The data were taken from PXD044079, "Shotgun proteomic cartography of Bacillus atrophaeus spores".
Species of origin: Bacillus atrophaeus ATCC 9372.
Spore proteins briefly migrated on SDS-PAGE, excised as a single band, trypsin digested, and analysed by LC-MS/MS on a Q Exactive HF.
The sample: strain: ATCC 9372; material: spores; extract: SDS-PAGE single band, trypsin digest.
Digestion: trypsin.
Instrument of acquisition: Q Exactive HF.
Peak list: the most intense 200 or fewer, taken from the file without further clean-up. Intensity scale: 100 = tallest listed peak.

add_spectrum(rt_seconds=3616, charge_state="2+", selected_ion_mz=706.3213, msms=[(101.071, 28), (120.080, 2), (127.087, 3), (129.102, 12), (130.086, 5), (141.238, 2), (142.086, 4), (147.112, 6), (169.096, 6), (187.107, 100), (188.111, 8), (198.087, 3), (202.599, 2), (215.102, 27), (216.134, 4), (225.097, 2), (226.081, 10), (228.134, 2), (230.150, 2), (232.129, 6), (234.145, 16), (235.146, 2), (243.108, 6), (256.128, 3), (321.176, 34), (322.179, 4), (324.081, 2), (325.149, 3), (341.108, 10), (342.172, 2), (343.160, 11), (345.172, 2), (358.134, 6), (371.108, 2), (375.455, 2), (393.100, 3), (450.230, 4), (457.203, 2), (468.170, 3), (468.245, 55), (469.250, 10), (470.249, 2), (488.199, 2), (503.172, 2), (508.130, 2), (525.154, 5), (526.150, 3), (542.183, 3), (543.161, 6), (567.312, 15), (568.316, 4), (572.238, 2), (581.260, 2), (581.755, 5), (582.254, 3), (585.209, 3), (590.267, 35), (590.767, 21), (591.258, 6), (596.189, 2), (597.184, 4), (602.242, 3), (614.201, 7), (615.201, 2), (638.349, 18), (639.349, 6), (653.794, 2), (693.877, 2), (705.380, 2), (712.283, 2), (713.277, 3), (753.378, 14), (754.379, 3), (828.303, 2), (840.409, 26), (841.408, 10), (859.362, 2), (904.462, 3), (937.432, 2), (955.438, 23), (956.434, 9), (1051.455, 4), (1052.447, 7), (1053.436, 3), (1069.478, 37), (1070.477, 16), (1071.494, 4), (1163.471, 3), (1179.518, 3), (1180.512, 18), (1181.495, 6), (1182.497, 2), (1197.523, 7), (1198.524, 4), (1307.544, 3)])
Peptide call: DVQNDSDAVFSSK
Confidence: secure, 99%
Molecular formula: C58H90N16O25
Monoisotopic mass: 1410.6263 Da
Explained intensity: 77%
Cleavages seen: 11 of 12
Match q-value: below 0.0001
Protein match: Lipoprotein (BATR1942_21055, A0ABM5M4P2)
Precursor neutral mass: 1410.628 Da
Assignments: y1 = 147.11, y2 = 234.15, y3 = 321.18, y4 = 468.25, y5 = 567.31, y6 = 638.35, y7 = 753.38, y8 = 840.41, y9 = 955.44, y10 = 1069.48, b2 = 215.10, b3 = 343.16, b4 = 457.20, y1-H2O = 129.10, y1-NH3 = 130.09, y2-H2O = 216.13, y4-H2O = 450.23, y9-H2O = 937.43, y10-NH3 = 1052.45, y11-H2O = 1179.52, y11-NH3 = 1180.51, y11-H2O++ = 590.27, b3-H2O = 325.15, b8-NH3 = 828.30, a2 = 187.11, int VQ = 228.13, int QN = 243.11, int QND = 358.13, imm Q = 101.07, imm F = 120.08, a2 isotope = 188.11, y2 isotope = 235.15, y3 isotope = 322.18, y4 isotope = 469.25, y4 2nd isotope = 470.25, y5 isotope = 568.32, y11-H2O++ isotope = 590.77, y6 isotope = 639.35, y7 isotope = 754.38, y8 isotope = 841.41, y9 isotope = 956.43, y10 isotope = 1070.48